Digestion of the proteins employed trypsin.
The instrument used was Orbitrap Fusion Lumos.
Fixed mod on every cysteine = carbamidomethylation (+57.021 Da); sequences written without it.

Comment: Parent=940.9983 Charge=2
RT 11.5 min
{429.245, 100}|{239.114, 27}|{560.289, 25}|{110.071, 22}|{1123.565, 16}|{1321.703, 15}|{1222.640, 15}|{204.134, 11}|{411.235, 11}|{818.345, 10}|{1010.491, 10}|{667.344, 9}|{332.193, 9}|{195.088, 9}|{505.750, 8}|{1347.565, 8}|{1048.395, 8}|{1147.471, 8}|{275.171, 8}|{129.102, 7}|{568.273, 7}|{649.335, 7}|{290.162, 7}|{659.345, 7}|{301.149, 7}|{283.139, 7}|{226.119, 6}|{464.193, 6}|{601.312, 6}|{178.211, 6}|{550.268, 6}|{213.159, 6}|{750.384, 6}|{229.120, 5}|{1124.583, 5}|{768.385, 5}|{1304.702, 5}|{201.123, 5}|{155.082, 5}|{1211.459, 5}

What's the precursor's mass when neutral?
1879.982 Da. Working: subtract the proton mass 1.00728 from the m/z, then multiply by 2.

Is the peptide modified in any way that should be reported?
No reportable modification.

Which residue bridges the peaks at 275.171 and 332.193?
Peak-to-peak difference 57.022; matches glycine (G), residue mass 57.021.

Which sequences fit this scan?
HTLSEVTNQLVVMPGAGK
Reliability: 99%

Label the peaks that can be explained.
204.134: y2 +GK | 275.171: y3 +A | 332.193: y4 +G | 429.245: y5 +P | 560.289: y6 +M | 659.345: y7 +V | 239.114: b2 +HT | 568.273: b5 +LSE | 667.344: b6 +V | 768.385: b7 +T | 1010.491: b9 +NQ | 505.750: b9^2 | 1123.565: b10 +L | 1222.640: b11 +V | 1321.703: b12 +V | 129.102: y1-H2O | 550.268: b5-H2O | 649.335: b6-H2O | 750.384: b7-H2O | 155.082: internal PG | 201.123: internal LS | 213.159: internal LV | 226.119: internal PGA | 229.120: internal EV | 283.139: internal PGAG | 110.071: immonium H

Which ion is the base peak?
The signal at m/z 429.245 corresponds to y5, namely the last 5 residues (PGAGK), charge 1+.

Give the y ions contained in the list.
y2, y3, y4, y5, y6 and y7.